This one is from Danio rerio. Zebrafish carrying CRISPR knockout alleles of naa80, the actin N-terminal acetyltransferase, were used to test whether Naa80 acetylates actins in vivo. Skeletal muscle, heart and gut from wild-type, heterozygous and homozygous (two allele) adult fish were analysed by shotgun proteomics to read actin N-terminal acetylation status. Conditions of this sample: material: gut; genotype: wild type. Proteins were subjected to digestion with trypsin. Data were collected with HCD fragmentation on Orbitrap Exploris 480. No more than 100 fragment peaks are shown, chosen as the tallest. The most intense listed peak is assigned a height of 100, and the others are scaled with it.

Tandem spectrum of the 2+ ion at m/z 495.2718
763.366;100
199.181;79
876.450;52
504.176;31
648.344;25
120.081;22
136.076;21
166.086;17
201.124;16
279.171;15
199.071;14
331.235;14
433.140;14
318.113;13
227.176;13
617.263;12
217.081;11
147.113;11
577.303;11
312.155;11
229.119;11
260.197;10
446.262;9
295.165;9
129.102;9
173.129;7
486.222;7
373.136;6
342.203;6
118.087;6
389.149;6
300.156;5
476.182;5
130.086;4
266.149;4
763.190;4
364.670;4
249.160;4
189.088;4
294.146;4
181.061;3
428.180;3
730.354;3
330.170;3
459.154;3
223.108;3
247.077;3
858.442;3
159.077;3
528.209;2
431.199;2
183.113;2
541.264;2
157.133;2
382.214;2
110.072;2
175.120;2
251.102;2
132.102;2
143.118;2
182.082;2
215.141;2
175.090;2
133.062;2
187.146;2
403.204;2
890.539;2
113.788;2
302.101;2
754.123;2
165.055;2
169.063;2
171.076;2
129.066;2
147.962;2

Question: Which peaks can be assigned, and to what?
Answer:
| m/z | ion |
|---|---|
| 147.11 | y1 |
| 260.20 | y2 |
| 331.24 | y3 |
| 446.26 | y4 |
| 577.30 | y5 |
| 648.34 | y6 |
| 763.37 | y7 |
| 876.45 | y8 |
| 227.18 | b2 |
| 342.20 | b3 |
| 129.10 | y1-H2O |
| 130.09 | y1-NH3 |
| 858.44 | y8-H2O |
| 199.18 | a2 |
| 201.12 | internal-LD-CO |
| 229.12 | internal-LD |
| 247.08 | internal-MD |
| 300.16 | internal-LDA |
| 318.11 | internal-DAM |
| 389.15 | internal-AMDA |
| 431.20 | internal-LDAM |
| 433.14 | internal-DAMD |

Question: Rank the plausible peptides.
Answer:
1. ILDAMDAIK - 99%

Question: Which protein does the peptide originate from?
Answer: Carbonic anhydrase (ca2, A0A8M1PBD2), residues 159 to 167.

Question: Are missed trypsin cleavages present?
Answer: None present.

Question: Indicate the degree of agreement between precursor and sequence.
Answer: Theoretical m/z 495.2704; mass error +2.8 ppm.

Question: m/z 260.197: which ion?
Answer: Ion y2 is the peak at m/z 260.197: the last 2 residues (IK), charge 1+.